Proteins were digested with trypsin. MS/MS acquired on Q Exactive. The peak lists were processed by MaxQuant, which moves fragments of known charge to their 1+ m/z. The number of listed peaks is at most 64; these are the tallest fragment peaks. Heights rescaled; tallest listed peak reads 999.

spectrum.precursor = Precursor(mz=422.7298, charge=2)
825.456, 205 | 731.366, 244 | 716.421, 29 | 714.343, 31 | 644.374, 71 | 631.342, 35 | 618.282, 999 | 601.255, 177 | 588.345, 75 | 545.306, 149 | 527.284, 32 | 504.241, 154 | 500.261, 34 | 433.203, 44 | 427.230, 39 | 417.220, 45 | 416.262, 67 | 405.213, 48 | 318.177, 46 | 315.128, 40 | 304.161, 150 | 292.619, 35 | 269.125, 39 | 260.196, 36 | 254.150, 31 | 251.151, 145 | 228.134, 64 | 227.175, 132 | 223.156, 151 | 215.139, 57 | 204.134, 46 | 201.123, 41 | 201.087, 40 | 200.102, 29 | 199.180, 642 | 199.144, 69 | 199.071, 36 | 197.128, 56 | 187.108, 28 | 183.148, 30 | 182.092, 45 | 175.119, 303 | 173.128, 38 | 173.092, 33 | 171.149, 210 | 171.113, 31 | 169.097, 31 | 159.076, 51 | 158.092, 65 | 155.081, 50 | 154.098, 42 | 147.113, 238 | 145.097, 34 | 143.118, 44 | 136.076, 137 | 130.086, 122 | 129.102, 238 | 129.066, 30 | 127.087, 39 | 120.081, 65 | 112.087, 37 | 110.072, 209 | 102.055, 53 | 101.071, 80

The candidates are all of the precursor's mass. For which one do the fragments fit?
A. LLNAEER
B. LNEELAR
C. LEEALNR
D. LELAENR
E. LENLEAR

It's A: LLNAEER. Looking at matched b and y ions, we get 7 for A, 3 for B, 2 for C, 2 for D and 2 for E.

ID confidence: probable
Could also be: IINAEER | unlikely
Assigned peaks, taking the likeliest candidate:
102.055	Imm-E
112.087	Imm-R-NH3
158.092	y(1)-NH3
173.092	internal AE-CO
175.119	y(1)
199.180	a(2)
201.087	internal AE
227.175	b(2)
228.134	internal LN
304.161	y(2)
315.128	internal NAE
433.203	y(3)
504.241	y(4)
601.255	y(5)-NH3
618.282	y(5)
714.343	y(6)-NH3
731.366	y(6)